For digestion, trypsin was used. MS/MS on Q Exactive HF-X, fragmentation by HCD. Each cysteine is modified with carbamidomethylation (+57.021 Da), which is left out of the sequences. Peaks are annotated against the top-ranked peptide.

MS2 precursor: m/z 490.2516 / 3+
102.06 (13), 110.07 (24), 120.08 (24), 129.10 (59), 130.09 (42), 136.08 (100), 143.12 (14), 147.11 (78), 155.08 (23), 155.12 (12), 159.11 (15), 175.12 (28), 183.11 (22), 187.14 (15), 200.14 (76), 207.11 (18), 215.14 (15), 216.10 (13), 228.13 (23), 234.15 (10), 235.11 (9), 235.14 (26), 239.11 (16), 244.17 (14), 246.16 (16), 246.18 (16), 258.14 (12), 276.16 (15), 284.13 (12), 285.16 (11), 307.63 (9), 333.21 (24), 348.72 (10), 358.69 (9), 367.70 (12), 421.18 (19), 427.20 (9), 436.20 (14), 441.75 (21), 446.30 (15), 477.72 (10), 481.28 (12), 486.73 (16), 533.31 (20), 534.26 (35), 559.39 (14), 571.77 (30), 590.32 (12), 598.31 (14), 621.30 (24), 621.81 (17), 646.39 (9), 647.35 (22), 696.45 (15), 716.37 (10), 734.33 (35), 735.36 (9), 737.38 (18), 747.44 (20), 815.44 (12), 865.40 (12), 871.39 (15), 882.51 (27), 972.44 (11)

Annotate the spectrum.
102.06: immonium E
110.07: immonium H
175.12: y1
200.14: a2
228.13: b2
246.16: y2
258.14: int(GVT)
427.20: y7-H2O²⁺
436.20: y7²⁺
477.72: y8-H2O²⁺
486.73: y8²⁺
621.30: y11²⁺
734.33: y6
871.39: y7
972.44: y8

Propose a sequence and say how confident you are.
1) NLIGVTHTEEEAR (confidence 0.99)

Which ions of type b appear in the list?
b2.

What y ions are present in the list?
y1, y2, y6, y7, y8 and y11.

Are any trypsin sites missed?
The peptide contains none.